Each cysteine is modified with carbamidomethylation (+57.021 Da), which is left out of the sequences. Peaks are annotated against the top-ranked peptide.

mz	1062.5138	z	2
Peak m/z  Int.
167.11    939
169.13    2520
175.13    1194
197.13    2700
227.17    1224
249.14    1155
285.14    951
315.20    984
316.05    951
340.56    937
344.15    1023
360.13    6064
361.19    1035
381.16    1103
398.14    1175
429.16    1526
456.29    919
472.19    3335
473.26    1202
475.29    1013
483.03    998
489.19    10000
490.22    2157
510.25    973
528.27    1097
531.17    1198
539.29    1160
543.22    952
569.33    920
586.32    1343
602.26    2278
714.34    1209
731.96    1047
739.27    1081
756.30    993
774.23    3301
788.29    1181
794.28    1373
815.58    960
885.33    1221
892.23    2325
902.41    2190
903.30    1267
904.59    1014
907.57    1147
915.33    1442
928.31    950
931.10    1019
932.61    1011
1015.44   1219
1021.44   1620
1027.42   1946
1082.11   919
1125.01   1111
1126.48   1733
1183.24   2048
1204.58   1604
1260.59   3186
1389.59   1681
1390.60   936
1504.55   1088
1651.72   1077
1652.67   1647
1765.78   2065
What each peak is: 169.13 -> a2 | 175.13 -> y1 | 197.13 -> b2 | 360.13 -> b3 | 361.19 -> b3 M+1 | 472.19 -> y4-NH3 | 473.26 -> b4 | 489.19 -> y4 | 490.22 -> y4 M+1 | 602.26 -> y5 | 788.29 -> y6 | 885.33 -> y7-NH3 | 902.41 -> y7 | 1015.44 -> y8 | 1204.58 -> b11-H2O | 1260.59 -> y11 | 1389.59 -> y12 | 1390.60 -> y12 M+1 | 1504.55 -> y13 or b13-H2O | 1651.72 -> y14
Leading candidate: PVYLFDEGSTINWIPCGR
Estimated probability: 0.99
Other contenders: nothing close
Modified residues: only the fixed ones | Chemical formula: C97H142N24O28S | Theoretical neutral mass: 2123.0146 Da | Matched intensity: 46% | Bonds covered: 11 of 17 | From protein: phosphoribulokinase (Tery_3654, Q10YF7) | Taxon: Trichodesmium erythraeum | Neutral mass: 2123.013 Da | Specificity: one end was not made by the enzyme

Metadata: Source organism: Trichodesmium erythraeum IMS101. The proteins underwent trypsin digestion. Recorded on Orbitrap Fusion. Fragment m/z values are accurate only to about 0.5.